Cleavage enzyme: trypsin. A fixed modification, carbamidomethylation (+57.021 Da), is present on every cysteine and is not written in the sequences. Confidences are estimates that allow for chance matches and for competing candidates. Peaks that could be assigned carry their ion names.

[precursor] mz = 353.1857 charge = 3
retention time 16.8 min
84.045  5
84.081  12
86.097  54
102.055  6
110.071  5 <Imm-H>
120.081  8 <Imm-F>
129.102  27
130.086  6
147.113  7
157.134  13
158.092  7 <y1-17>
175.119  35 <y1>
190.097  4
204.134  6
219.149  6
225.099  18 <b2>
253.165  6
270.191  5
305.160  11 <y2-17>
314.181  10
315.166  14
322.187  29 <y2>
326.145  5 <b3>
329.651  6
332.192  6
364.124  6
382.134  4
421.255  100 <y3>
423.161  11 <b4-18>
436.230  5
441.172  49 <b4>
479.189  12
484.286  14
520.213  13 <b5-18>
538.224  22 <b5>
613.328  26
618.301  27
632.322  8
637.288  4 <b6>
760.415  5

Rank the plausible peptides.
SHTDPVVFR (confidence 0.99)

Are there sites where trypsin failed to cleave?
None.

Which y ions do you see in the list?
y1, y2 and y3.

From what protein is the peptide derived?
F-box domain-containing protein (SMACR_02533, A0A8S8ZLJ6), residues 280 to 288.

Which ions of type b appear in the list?
b2, b3, b4, b5 and b6.